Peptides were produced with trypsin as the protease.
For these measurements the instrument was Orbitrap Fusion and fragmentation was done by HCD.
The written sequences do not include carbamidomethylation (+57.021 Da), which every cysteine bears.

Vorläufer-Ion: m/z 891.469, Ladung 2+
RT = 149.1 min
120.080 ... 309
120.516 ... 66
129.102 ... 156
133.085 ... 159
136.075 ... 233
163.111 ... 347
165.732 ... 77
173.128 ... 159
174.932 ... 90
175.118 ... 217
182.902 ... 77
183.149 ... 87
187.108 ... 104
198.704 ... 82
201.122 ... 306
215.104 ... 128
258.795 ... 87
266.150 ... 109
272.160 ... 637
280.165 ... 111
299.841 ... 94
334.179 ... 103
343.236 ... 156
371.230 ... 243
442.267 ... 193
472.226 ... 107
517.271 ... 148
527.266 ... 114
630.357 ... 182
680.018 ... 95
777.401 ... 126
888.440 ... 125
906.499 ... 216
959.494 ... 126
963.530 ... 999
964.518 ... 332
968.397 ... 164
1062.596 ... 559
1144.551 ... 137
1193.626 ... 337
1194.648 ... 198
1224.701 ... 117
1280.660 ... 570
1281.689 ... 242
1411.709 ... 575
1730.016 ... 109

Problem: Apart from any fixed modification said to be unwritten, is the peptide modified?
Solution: The answer is no.

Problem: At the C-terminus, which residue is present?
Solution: R, that is, arginine.

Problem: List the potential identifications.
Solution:
- SLAVMSMVGYILGLGDR (99%)

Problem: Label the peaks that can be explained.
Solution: 136.075 is imm Y | 173.128 is a2 | 175.118 is y1 | 201.122 is b2 | 272.160 is b3 | 343.236 is a4 | 371.230 is b4 | 517.271 is y5 | 630.357 is y6 | 906.499 is y8 | 963.530 is y9 | 1062.596 is y10 | 1193.626 is y11 | 1280.660 is y12 | 1411.709 is y13

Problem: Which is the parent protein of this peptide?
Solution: Serine/threonine-protein kinase mTOR (MTOR, P42345), residues 2323 to 2339.